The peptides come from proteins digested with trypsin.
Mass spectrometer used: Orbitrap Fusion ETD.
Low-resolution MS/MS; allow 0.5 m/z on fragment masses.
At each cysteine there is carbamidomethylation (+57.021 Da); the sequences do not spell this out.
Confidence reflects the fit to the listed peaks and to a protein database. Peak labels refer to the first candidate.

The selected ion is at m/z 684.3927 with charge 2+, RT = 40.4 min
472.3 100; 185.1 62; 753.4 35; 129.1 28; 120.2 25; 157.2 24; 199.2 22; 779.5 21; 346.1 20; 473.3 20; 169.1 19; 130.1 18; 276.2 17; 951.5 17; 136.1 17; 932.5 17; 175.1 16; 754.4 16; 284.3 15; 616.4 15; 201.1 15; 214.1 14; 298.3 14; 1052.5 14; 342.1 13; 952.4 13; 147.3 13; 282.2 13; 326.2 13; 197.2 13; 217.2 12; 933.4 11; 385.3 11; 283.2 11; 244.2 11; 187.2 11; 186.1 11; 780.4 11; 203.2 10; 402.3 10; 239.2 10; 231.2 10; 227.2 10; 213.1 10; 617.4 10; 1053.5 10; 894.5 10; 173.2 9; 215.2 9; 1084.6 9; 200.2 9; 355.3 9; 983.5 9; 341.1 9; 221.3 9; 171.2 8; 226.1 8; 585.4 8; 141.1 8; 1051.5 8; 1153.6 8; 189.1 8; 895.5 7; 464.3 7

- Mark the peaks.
  147.3 y1 +K; 276.2 y2 +E; 472.3 y4 +PV; 585.4 y5 +L; 753.4 y7 +PA; 983.5 y9 +TE; 1084.6 y10 +T; 185.1 b2 +LA; 284.3 b3 +V; 385.3 b4 +T; 129.1 y1-H2O; 157.2 a2; 473.3 y4 iso1; 754.4 y7 iso1

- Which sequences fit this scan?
  LAVTTEPALPVEK, probability 99%

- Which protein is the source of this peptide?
  Por secretion system C-terminal sorting domain-containing protein (SAMN02927916_4106, A0ABY0M1X5, Flavobacterium anhuiense), residues 366 to 378; it is shared, with other genes numbering 2.

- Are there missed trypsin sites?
  None were missed.